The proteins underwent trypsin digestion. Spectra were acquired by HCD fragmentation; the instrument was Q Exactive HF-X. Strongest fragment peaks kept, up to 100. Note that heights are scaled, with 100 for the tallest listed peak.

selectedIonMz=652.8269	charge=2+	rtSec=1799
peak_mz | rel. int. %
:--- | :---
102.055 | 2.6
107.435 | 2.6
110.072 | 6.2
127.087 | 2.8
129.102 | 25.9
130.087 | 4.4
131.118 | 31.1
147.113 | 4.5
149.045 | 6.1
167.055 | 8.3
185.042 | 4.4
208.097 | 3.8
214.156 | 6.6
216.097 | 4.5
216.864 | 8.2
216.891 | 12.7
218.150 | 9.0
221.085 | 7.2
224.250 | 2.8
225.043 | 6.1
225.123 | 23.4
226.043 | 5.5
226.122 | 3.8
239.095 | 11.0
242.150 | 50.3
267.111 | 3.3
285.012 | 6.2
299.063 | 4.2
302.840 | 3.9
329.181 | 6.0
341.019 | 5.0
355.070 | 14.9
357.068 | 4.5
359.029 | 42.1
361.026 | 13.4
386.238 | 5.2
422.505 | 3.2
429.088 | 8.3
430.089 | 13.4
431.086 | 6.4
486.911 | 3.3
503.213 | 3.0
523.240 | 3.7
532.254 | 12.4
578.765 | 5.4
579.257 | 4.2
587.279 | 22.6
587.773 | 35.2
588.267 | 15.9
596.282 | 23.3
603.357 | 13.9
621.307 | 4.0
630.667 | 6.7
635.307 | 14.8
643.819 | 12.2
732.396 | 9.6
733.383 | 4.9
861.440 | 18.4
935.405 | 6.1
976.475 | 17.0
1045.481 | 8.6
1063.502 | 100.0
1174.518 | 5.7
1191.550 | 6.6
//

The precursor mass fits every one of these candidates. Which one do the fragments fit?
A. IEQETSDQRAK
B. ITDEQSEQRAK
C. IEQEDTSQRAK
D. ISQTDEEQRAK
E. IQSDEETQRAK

Option E. Count of matched b and y ions: 4 for A, 5 for B, 4 for C, 6 for D and 12 for E.

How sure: 99%
Fragment annotation:
  1063.502 y(9)
  242.150 b(2)
  587.773 y(10)-NH3²⁺
  129.102 y(1)-H2O
  225.123 b(2)-NH3
  596.282 y(10)²⁺
  587.279 y(10)-H2O²⁺
  861.440 y(7)
  976.475 y(8)
  603.357 y(5)
  532.254 y(9)²⁺
  643.819 precursor-H2O²⁺
  732.396 y(6)
  218.150 y(2)
  1045.481 y(9)-H2O
  1191.550 y(10)
  214.156 a(2)
  329.181 b(3)
  216.097 int QS
  147.113 y(1)
  130.087 y(1)-NH3
  102.055 imm(E)